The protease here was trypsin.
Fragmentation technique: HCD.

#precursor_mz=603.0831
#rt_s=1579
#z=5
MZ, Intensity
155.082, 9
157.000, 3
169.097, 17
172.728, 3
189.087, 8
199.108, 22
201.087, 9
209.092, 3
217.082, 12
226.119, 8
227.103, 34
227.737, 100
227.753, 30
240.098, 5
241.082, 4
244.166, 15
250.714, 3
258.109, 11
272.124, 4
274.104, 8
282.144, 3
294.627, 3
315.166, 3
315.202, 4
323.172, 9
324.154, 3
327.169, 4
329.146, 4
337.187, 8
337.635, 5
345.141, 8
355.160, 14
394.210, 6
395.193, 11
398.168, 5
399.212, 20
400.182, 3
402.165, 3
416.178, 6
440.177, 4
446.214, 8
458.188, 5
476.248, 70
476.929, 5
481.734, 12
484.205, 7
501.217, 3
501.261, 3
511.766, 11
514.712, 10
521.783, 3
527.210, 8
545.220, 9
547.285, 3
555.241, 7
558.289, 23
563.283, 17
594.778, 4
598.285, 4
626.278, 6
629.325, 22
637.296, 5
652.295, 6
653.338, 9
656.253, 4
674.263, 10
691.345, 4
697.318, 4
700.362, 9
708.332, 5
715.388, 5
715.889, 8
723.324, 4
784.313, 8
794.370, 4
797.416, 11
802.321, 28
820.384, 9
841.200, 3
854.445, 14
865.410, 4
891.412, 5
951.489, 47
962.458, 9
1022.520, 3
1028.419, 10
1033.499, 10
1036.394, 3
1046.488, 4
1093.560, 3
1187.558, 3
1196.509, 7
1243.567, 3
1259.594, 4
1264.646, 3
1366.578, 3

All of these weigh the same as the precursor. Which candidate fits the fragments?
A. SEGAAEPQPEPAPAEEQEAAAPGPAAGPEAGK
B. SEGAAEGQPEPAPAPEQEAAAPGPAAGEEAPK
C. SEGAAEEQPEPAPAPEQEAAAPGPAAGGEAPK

The answer is C, SEGAAEEQPEPAPAPEQEAAAPGPAAGGEAPK. Matched b and y ions: 19 for A, 7 for B and 25 for C.

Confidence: almost certain, 99%
Ions assigned:
155.082  int PG
169.097  int PA
189.087  a2
199.108  int PE-CO
201.087  int AE
209.092  int PE-H2O
217.082  b2
226.119  int QP
227.103  int PE
240.098  int EQ-H2O
244.166  y2
258.109  int EQ
272.124  int AAE
274.104  b3
315.166  y7++
315.202  y3
323.172  int APGP
324.154  int PEP
329.146  int QEA
337.187  int PAPA
345.141  b4
355.160  int EQP
394.210  int PGPAA
395.193  int PEPA
398.168  b5-H2O
399.212  y9++
400.182  int QEAA
416.178  b5
458.188  int AEEQ
476.248  y11++
484.205  int EEQP
501.261  y5
511.766  y12++
527.210  b6-H2O
545.220  b6
547.285  y13++
555.241  int PEQEA
558.289  y6
563.283  int PEPAPA
626.278  int PEQEAA
629.325  y7
652.295  int PAPEQE
656.253  b7-H2O
674.263  b7
700.362  y8
784.313  b8-H2O
797.416  y9
802.321  b8
854.445  y10
951.489  y11
1022.520  y12
1028.419  b10
1093.560  y13
1196.509  b12